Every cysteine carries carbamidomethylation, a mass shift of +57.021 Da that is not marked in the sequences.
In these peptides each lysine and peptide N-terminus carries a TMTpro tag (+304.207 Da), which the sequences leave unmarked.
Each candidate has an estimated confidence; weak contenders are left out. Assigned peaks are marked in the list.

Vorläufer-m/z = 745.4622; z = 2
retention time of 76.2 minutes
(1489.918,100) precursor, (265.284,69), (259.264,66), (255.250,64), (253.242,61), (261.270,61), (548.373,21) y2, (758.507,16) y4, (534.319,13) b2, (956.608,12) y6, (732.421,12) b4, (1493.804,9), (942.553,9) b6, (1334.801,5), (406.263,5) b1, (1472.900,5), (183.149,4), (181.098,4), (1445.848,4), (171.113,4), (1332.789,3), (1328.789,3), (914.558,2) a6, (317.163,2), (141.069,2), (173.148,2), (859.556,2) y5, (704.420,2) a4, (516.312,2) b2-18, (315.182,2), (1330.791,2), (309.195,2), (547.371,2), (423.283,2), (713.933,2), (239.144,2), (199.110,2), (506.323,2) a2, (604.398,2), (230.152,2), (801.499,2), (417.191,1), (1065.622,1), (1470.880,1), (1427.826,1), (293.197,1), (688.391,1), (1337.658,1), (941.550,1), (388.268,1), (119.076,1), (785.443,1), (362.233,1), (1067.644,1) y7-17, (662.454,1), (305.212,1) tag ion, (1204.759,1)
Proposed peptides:
- TQPTPLPK - almost certain
Mods: only the fixed ones; Formula: C56[13C]14H118N12[15N]4O18; Monoisotopic mass: 1488.9161 Da; Precursor error: -4.2 ppm; Matched intensity: 33%; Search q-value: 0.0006; Measured neutral mass: 1488.910 Da; Order not fixed by the main ion series: P5-L6, P7-K8

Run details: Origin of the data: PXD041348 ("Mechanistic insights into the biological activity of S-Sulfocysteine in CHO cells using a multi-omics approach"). Material from Cricetulus griseus was analysed. Experimental condition: run type: fraction series; strain: CHO-K1 GS; material: cells; extract: tryptic peptides, high pH reversed-phase fraction; fraction: fraction 3. Protease: trypsin. Spectrometer: timsTOF Pro.